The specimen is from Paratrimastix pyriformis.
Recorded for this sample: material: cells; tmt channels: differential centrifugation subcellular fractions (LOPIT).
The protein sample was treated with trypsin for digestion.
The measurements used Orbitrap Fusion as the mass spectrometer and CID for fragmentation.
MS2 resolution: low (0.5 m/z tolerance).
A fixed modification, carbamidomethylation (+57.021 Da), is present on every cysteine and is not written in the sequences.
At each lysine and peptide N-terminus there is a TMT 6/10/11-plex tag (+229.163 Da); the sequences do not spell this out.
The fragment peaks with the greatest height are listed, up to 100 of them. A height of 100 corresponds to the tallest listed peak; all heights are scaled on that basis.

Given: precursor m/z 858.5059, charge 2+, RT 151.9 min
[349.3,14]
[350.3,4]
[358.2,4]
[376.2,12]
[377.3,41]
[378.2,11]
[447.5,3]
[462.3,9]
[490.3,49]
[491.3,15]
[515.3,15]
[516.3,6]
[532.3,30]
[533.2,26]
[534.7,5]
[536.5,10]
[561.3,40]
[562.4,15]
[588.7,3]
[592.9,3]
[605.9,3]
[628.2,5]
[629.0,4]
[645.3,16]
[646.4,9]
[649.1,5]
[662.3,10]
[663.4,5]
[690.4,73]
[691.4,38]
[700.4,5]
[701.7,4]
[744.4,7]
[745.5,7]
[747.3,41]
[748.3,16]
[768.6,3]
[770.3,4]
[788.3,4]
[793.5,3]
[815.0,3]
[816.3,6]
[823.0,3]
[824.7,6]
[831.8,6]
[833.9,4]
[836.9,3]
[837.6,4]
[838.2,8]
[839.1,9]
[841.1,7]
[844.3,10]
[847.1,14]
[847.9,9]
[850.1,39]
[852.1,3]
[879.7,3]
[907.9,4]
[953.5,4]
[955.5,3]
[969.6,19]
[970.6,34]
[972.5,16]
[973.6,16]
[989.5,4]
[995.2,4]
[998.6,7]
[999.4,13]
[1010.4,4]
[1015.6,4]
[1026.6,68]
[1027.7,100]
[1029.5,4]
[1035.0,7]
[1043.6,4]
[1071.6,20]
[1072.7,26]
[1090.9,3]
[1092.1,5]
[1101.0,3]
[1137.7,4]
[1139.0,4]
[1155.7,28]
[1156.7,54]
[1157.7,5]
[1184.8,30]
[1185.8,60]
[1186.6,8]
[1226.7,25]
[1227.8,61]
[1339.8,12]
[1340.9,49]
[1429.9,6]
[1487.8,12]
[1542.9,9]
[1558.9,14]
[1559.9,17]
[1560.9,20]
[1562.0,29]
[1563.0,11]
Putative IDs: {"FLAEGPQVLPFLR": 0.99}
PTMs: only the fixed ones; Chemical formula: C80[13C]4H131N18[15N]O19; Precursor mass error: -0.0 ppm; Backbone bonds with an ion: 8 of 12; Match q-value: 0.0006; Protein: Dynein heavy chain 17 (PAPYR_7802, A0ABQ8UEL3); Taxon: Paratrimastix pyriformis; Neutral mass: 1714.997 Da
Annotated peaks: [(532.3, "y4"), (645.3, "y5"), (969.6, "y8"), (1026.6, "y9"), (1155.7, "y10"), (1226.7, "y11"), (1339.8, "y12"), (377.3, "b1"), (490.3, "b2"), (561.3, "b3"), (690.4, "b4"), (747.3, "b5"), (972.5, "b7"), (1071.6, "b8"), (1184.8, "b9"), (515.3, "y4-NH3"), (1137.7, "y10-H2O"), (955.5, "b7-NH3"), (349.3, "a1"), (462.3, "a2"), (662.3, "a4"), (1043.6, "a8"), (378.2, "b1 M+1"), (491.3, "b2 M+1"), (516.3, "y4-NH3 M+1"), (562.4, "b3 M+1"), (691.4, "b4 M+1"), (748.3, "b5 M+1")]